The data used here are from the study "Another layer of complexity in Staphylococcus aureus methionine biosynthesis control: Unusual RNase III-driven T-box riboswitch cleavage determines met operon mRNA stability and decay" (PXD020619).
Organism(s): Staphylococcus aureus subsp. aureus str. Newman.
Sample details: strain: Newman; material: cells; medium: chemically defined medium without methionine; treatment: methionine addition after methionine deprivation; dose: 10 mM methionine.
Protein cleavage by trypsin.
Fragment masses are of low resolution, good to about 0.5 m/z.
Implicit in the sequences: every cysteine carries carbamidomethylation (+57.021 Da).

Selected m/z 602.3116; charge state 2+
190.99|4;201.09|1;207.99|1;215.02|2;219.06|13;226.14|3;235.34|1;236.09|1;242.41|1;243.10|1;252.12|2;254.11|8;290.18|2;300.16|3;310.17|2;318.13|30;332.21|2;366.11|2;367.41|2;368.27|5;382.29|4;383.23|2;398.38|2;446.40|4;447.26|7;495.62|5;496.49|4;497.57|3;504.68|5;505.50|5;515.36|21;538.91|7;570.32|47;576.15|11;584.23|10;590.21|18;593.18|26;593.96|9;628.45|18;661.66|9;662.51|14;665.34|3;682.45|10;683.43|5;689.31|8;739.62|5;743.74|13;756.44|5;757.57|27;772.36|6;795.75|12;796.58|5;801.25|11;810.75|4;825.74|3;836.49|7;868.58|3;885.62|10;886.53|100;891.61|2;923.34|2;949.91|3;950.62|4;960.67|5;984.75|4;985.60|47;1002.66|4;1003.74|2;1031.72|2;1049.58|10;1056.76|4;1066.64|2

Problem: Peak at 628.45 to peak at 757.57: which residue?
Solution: Subtraction gives 129.12, which matches the residue mass of glutamate (E) (129.04).

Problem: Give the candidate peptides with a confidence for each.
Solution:
1. M(ox)AVEEIFNVK(+8) (high)

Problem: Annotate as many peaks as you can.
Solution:
mz,ion
190.99,a2
219.06,b2
254.11,y2
300.16,b3-H2O
318.13,b3
368.27,y3
447.26,b4
515.36,y4
576.15,b5
593.18,p-H2O²⁺
628.45,y5
689.31,b6
739.62,y6-H2O
757.57,y6
836.49,b7
868.58,y7-H2O
886.53,y7
950.62,b8
985.60,y8
1049.58,b9
1056.76,y9

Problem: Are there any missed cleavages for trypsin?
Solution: No missed cleavages.

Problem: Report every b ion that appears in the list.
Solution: b2, b3, b4, b5, b6, b7, b8 and b9.